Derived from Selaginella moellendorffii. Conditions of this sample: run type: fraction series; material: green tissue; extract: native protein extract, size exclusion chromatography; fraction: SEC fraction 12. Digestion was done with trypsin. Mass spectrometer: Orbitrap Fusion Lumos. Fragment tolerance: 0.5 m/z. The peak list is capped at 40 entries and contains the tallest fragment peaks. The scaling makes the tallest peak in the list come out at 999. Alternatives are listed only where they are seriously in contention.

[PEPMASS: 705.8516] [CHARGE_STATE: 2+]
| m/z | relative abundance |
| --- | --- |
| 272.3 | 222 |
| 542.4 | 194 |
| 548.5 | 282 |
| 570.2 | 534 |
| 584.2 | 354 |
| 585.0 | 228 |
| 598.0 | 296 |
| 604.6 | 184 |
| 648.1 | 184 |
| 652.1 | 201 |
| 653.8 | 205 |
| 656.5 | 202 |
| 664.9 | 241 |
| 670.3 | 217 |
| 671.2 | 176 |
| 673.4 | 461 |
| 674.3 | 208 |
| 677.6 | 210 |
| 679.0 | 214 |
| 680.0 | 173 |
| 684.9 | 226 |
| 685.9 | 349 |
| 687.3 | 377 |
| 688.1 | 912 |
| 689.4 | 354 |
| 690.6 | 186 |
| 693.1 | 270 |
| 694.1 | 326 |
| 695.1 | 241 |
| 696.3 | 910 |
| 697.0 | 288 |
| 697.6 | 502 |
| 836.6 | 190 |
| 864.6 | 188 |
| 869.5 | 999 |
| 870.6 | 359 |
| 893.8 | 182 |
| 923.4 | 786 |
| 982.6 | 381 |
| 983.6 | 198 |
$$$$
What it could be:
#1 SEVLLGM(ox)M(ox)ETLR [almost certain, 99%]
Modifications: oxidation on M7 and oxidation on M8; Elemental formula: C58H103N15O21S2; Precursor mass error: -0.6 ppm; Intensity explained: 23%; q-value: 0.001; From protein: Uncharacterized protein (SELMODRAFT_451256, D8RDY1); Residues: 304-315; Observed mass: 1409.689 Da; Stretches of unproven order: S1-E2, G6-R12
Fragment ions: b5 at 542.4; y9^2 at 548.5; y10^2 at 598.0; precursor-H2O^2 at 697.0; y7 at 869.5; y7 M+1 at 870.6; y8 at 982.6; y8 M+1 at 983.6